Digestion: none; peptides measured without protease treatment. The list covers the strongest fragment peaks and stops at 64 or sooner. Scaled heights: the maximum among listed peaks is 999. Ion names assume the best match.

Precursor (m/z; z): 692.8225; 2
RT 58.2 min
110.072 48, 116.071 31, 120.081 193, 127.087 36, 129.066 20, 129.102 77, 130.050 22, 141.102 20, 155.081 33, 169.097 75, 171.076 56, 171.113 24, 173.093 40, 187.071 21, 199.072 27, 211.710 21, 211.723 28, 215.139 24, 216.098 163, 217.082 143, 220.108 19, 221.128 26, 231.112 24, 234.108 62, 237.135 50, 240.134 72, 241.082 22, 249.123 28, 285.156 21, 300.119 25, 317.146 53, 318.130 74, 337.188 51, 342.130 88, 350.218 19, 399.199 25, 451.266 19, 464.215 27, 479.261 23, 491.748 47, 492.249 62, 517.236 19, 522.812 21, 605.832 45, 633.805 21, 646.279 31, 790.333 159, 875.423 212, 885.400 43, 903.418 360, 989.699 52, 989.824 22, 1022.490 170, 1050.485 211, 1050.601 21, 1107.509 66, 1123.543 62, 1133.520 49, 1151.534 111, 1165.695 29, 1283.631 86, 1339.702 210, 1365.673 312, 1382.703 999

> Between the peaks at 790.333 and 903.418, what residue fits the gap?
Between the peaks lies a gap of 113.085, matching leucine or isoleucine (L/I), for which the residue mass is 113.084.

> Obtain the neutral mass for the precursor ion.
The calculation (m/z − 1.00728) × 2 returns 1383.630 Da.

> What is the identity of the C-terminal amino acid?
Threonine [T].

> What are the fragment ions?
Imm-F 120.08
b2-H2O 199.07
y2-H2O 216.10
b2 217.08
y2 234.11
y3-H2O 317.15
y3-NH3 318.13
y4-H2O 464.22
b5 517.24
b6 646.28
b8 790.33
a9 875.42
b9-H2O 885.40
b9 903.42
a10 1022.49
b10 1050.49
a11 1123.54
b11-H2O 1133.52
b11 1151.53

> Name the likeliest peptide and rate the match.
1. ESRGSESGIFTNT (secure, 99%)

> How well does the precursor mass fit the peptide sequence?
The theoretical value, m/z 692.8206, yields a relative error of +2.7 ppm.

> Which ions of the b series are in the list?
b2, b5, b6, b8, b9, b10 and b11.